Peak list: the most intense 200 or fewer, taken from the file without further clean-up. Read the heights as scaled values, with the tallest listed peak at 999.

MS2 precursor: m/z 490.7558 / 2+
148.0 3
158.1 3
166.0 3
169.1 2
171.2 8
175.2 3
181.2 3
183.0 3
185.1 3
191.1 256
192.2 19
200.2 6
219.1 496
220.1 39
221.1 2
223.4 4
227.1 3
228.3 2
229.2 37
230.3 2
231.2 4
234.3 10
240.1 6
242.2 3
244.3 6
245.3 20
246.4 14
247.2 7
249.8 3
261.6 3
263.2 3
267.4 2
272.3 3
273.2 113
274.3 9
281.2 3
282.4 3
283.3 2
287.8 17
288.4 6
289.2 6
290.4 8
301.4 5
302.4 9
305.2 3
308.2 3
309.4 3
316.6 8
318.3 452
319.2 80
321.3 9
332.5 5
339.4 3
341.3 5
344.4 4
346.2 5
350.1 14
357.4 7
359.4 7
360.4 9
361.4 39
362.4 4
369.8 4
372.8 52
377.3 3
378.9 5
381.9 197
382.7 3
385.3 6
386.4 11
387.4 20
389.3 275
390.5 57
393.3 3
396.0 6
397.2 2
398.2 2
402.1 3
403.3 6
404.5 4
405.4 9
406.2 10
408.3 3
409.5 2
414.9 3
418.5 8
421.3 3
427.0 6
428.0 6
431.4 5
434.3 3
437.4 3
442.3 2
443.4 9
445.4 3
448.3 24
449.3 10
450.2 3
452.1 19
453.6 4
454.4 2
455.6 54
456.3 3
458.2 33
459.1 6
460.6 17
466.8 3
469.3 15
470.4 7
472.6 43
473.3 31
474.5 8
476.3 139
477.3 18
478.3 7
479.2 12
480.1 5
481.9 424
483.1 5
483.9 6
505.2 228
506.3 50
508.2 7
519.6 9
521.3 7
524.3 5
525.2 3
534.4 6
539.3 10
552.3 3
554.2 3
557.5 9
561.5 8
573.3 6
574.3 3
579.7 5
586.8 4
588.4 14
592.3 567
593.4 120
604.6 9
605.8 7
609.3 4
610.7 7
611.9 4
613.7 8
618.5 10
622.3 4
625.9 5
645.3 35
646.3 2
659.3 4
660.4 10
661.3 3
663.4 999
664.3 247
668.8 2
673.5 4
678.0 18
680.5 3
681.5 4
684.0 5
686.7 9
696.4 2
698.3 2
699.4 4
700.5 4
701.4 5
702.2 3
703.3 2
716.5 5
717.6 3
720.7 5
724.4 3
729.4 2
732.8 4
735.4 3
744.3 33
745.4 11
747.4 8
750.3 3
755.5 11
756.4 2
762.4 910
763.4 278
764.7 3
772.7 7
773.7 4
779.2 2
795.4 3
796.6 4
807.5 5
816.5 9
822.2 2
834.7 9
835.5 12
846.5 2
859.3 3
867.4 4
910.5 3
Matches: {"AFVASPSSSK": 0.99}
Mods: none
Chemical formula: C43H69N11O15
Theoretical neutral mass: 979.4975 Da
Precursor error: -0.4 ppm
Intensity explained: 81%
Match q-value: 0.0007
Stretches of unproven order: A1-F2, P6-K10
Explained peaks: a2 = 191.1, b2 = 219.1, b3 = 318.3, a4 = 361.4, y8-H2O++ = 372.8, y8++ = 381.9, b4 = 389.3, b4 M+1 = 390.5, a5 = 448.3, b5-H2O = 458.2, b5-H2O M+1 = 459.1, b5 = 476.3, b5 M+1 = 477.3, precursor-H2O++ = 481.9, y5 = 505.2, y5 M+1 = 506.3, y6 = 592.3, y6 M+1 = 593.4, y7-H2O = 645.3, y7-H2O M+1 = 646.3, y7 = 663.4, y7 M+1 = 664.3, y8-H2O = 744.3, y8-H2O M+1 = 745.4, y8 = 762.4, y8 M+1 = 763.4

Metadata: The study's record names Bathymodiolus thermophilus and Bathymodiolus azoricus. Conditions of this sample: material: gill tissue. The proteins underwent trypsin digestion. Low-resolution MS/MS; allow 0.5 m/z on fragment masses.